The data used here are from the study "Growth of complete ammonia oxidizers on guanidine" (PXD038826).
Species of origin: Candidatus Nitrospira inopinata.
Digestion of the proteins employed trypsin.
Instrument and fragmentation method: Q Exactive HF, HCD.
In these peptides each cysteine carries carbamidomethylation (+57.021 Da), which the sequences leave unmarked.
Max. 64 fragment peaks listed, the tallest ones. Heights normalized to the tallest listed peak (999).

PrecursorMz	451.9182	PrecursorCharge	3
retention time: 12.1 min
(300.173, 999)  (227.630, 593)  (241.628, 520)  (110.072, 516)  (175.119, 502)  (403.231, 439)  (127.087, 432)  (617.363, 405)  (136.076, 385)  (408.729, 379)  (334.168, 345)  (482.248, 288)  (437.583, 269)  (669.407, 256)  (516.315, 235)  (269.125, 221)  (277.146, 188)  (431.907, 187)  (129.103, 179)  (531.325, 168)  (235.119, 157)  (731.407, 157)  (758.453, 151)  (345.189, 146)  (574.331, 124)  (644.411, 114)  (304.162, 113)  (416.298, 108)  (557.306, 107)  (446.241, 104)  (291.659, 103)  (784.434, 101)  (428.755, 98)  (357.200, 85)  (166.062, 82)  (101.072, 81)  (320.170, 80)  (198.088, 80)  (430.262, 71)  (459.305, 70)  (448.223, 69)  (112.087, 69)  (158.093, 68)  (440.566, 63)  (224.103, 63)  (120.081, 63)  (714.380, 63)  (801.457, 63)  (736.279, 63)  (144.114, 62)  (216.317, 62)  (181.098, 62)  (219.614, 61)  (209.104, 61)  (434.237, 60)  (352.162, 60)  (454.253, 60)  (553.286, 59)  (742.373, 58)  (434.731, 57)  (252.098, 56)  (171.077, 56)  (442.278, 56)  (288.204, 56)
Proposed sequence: RSTHANLDK(carb)IR
Chance of being right: 0.90
Molecular formula: C55H96N22O18
Monoisotopic mass: 1352.7273 Da
Precursor error: +4.0 ppm
Matched intensity: 34%
From protein: Hydroxylamine dehydrogenase (hao, A0A0S4KTM8)
Protein's organism: Candidatus Nitrospira
Neutral mass: 1352.733 Da
Order taken from the database: R1-T3
Ion assignments: 241.63 (b4(2+)); 110.07 (imm H); 175.12 (y1); 334.17 (b6(2+)); 482.25 (b4); 669.41 (y5-18); 277.15 (b5(2+)); 345.19 (b3); 574.33 (y4); 557.31 (y4-17); 446.24 (parent-17(3+)); 784.43 (y6-17); 459.31 (y3); 448.22 (b8(2+)); 112.09 (imm R-17); 158.09 (y1-17); 801.46 (y6); 454.25 (a4); 553.29 (b5); 442.28 (y3-17); 288.20 (y2)